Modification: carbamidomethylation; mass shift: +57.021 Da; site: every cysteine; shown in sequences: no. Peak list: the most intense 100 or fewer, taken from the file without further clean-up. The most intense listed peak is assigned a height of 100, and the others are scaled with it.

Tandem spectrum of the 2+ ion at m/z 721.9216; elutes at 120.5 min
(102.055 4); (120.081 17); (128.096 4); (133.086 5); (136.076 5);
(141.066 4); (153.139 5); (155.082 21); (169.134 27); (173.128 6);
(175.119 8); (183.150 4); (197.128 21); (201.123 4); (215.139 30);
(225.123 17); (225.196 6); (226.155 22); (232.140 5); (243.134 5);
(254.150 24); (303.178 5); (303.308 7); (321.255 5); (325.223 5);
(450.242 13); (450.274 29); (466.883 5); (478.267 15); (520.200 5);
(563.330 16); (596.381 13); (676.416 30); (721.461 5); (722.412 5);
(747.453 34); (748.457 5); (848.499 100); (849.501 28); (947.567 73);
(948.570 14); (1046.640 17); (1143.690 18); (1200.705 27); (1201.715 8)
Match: ELGPVVTALLFAGR
Certainty: firm
Other possibilities: n/a
PTMs: none | Elemental formula: C67H111N17O18 | Explained intensity: 81% | Cleavages seen: 12 of 13 | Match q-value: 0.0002 | Measured neutral mass: 1441.829 Da
Interpreted peaks:
175.119	y1
232.140	y2
303.178	y3
450.242	y4
563.330	y5
676.416	y6
747.453	y7
848.499	y8
947.567	y9
1046.640	y10
1143.690	y11
1200.705	y12
243.134	b2
225.123	b2-H2O
478.267	b5-H2O
102.055	a1
215.139	a2
155.082	internal GP
169.134	internal PV-CO
173.128	internal VT-CO
197.128	internal PV
201.123	internal VT
254.150	internal GPV
120.081	immonium F
748.457	y7+i
849.501	y8+i
948.570	y9+i
1201.715	y12+i

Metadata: Protease: trypsin. Instrument | Q Exactive HF.